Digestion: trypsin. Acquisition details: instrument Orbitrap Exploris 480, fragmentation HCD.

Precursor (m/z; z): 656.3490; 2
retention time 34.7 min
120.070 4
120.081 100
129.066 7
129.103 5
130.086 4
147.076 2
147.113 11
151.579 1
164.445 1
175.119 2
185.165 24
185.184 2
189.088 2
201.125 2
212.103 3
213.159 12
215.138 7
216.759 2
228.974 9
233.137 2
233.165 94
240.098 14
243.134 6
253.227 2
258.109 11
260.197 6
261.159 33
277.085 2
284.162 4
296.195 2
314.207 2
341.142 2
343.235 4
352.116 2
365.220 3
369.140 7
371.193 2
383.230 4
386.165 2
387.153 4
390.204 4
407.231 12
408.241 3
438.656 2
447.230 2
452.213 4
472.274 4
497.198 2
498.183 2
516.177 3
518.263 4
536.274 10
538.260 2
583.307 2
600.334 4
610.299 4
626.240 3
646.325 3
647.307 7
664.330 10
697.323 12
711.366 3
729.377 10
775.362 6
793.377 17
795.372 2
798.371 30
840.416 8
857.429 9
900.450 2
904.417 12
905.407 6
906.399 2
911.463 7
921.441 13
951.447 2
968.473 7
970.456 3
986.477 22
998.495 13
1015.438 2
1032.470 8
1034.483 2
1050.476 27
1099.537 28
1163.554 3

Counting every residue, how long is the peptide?
12 amino acid residues.

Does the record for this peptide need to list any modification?
None.

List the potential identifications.
LVTSITSYSGQR 99%

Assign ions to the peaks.
175.119 [y1], 447.230 [y4], 610.299 [y5], 697.323 [y6], 798.371 [y7], 911.463 [y8], 998.495 [y9], 1099.537 [y10], 213.159 [b2], 314.207 [b3], 296.195 [b3-H2O], 383.230 [b4-H2O], 185.165 [a2]

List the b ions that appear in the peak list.
b2 and b3.

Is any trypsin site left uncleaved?
No.

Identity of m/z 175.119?
What appears at m/z 175.119 is y1, namely the last residue (R), charge 1+.